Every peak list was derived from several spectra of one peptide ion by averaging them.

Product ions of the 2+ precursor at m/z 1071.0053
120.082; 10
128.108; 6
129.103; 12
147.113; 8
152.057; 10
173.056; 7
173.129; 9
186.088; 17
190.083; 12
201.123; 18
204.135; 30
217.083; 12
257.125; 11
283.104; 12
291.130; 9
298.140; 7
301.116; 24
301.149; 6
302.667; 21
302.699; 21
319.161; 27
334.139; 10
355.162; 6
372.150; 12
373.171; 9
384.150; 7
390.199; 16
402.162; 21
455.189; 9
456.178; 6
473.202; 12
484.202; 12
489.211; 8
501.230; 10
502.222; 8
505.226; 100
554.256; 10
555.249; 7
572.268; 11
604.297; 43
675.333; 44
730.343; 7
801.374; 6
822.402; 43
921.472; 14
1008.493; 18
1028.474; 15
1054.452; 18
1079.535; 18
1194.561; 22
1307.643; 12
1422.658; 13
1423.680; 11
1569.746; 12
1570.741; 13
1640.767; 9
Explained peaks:
147.113: y1
204.135: y2
319.161: y3
505.226: y5
604.297: y6
675.333: y7
822.402: y8
921.472: y9
1008.493: y10
1079.535: y11
1194.561: y12
1307.643: y13
1422.658: y14
1569.746: y15
1640.767: y16
201.123: b2
373.171: b4
501.230: b5
572.268: b6
129.103: y1-H2O
301.149: y3-H2O
298.140: b3-H2O
355.162: b4-H2O
484.202: b5-NH3
554.256: b6-H2O
555.249: b6-NH3
173.129: a2
173.056: internal-DG
186.088: internal-GQ
217.083: internal-TD
257.125: internal-GQA
301.116: internal-DGQ
334.139: internal-AFD
372.150: internal-DGQA
402.162: internal-TDGQ
120.082: Imm-F
1423.680: y14+i
1570.741: y15+i
Candidate peptides:
- VTDGQAFDLDASVFAVGEDGK | confident
Modified residues: none
Bond coverage: 17 of 20
Stretches of unproven order: V1-T2, D3-G4, G17-E18

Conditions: Source organism: Escherichia coli. Fragmentation used: HCD.